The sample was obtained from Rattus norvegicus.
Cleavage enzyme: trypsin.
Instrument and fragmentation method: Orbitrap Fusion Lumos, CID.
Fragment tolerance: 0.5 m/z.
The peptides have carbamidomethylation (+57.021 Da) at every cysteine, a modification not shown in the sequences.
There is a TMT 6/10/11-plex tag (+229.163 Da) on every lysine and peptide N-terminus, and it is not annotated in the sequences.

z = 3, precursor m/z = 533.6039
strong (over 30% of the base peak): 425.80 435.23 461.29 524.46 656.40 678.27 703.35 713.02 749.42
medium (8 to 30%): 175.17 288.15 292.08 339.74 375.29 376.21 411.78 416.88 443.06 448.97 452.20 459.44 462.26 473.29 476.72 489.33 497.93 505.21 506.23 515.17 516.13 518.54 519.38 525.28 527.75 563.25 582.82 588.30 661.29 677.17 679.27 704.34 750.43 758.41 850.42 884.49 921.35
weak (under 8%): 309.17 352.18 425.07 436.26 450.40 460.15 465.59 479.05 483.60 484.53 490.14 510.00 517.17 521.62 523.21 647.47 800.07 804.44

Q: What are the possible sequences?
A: GTAEDFADQFLR (prob. 0.99)

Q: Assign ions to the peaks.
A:
175.17 → y1
288.15 → y2
339.74 → y5 2+
352.18 → b5 2+
375.29 → y6 2+
416.88 → b6-H2O 2+
425.80 → b6 2+
435.23 → y3
436.26 → y3 isotope
448.97 → y7 2+
452.20 → b7-H2O 2+
461.29 → b7 2+
527.75 → p-H2O 3+
563.25 → y4
582.82 → b9 2+
588.30 → b4
647.47 → b10-H2O 2+
656.40 → b10 2+
661.29 → y5-NH3
678.27 → y5
679.27 → y5 isotope
703.35 → b5
704.34 → b5 isotope
713.02 → b11 2+
749.42 → y6
750.43 → y6 isotope
850.42 → b6

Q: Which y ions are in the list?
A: y1, y2, y3, y4, y5, y6 and y7.

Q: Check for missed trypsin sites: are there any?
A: Count: 0.